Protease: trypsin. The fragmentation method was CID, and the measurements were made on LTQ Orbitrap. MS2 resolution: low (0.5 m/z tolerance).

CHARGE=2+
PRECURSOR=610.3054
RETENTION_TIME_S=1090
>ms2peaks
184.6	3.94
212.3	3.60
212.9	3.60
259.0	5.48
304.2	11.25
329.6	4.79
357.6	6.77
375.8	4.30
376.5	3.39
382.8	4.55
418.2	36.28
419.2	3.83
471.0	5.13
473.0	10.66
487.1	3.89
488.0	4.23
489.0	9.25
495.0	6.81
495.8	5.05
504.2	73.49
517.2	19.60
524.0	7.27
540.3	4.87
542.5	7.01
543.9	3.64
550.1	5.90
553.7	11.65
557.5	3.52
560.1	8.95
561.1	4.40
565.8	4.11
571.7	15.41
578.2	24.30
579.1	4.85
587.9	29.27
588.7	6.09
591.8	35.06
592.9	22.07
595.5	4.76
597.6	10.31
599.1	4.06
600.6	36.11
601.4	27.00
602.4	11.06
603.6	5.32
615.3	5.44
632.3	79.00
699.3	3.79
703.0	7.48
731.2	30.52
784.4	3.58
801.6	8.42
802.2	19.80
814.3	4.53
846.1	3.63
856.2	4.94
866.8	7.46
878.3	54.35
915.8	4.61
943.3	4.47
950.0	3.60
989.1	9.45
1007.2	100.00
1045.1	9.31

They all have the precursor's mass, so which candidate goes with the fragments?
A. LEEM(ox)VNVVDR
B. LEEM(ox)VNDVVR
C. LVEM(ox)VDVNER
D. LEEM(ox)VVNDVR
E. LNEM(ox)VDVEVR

C fits best.

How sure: firm
Assignments: 212.9: b(2) | 304.2: y(2) | 418.2: y(3) | 419.2: y(3) iso1 | 471.0: b(4)-H2O | 489.0: b(4) | 504.2: y(8)^2 | 517.2: y(4) | 553.7: y(9)^2 | 632.3: y(5) | 731.2: y(6) | 802.2: b(7) | 878.3: y(7) | 1007.2: y(8)